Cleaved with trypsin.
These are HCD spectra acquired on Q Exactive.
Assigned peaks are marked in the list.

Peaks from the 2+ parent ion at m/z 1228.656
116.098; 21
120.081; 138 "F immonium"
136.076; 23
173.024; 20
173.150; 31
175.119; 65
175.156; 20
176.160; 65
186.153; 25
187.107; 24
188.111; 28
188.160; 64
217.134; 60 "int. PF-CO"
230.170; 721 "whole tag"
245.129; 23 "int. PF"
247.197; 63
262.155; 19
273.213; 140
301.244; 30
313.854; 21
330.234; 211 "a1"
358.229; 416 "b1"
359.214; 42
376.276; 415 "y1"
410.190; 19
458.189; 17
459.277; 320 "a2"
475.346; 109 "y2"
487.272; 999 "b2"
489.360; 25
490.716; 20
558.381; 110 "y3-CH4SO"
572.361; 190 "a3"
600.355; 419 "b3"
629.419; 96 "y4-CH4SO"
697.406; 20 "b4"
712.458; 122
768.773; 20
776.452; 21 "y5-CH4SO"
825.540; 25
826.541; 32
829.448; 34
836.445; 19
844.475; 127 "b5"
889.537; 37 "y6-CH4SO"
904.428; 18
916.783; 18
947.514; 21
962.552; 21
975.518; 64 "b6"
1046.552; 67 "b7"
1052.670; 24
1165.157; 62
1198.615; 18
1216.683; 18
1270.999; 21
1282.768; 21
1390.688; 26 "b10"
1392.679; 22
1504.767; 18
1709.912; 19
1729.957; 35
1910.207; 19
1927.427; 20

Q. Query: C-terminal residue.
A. The residue is lysine (K).

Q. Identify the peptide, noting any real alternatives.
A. [+229.1629]-QELPFMATENIIM[+15.9949]AM[+15.9949]VK[+229.1629]
Confidence in the match: 99%

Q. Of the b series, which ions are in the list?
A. b1, b2, b3, b4, b5, b6, b7 and b10.

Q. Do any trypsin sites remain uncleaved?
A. None were missed.

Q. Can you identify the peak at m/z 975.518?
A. That's b6 at m/z 975.518, in other words the first 6 residues (QELPFM), charge 1+.

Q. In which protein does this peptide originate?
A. Adenylosuccinate lyase (Adsl, P54822), residues 375 to 391.